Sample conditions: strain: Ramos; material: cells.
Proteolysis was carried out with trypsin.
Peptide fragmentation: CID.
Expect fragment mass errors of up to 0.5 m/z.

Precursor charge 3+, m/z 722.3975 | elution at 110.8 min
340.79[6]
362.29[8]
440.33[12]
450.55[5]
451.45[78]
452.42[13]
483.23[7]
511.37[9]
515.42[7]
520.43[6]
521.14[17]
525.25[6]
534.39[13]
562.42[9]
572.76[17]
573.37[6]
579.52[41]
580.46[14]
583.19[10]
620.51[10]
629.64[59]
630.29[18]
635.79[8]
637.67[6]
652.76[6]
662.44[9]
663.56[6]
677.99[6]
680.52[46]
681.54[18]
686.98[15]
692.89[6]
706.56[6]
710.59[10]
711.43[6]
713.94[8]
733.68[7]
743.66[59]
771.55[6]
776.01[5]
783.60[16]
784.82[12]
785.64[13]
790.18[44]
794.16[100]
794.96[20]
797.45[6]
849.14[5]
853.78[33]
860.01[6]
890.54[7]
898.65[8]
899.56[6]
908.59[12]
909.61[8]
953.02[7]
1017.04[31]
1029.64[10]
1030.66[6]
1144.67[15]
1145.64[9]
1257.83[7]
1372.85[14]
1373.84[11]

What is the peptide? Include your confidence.
[+304.2071]-TTLYDMDIDITQK[+304.2071], very high

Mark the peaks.
| m/z | ion |
|---|---|
| 340.79 | y3(2+) |
| 451.45 | y1 |
| 452.42 | y1 M+1 |
| 511.37 | y6(2+) |
| 515.42 | b6(2+) |
| 562.42 | y2-17 |
| 572.76 | b7(2+) |
| 579.52 | y2 |
| 580.46 | y2 M+1 |
| 620.51 | b3 |
| 629.64 | b8(2+) |
| 662.44 | y3-18 |
| 677.99 | b9-18(2+) |
| 680.52 | y3 |
| 681.54 | y3 M+1 |
| 686.98 | b9(2+) |
| 743.66 | b10(2+) |
| 783.60 | b4 |
| 794.16 | b11(2+) |
| 849.14 | b12-18(2+) |
| 890.54 | y5-18 |
| 898.65 | b5 |
| 899.56 | b5 M+1 |
| 908.59 | y5 |
| 909.61 | y5 M+1 |
| 1029.64 | b6 |
| 1030.66 | b6 M+1 |
| 1144.67 | b7 |
| 1145.64 | b7 M+1 |
| 1257.83 | b8 |
| 1372.85 | b9 |
| 1373.84 | b9 M+1 |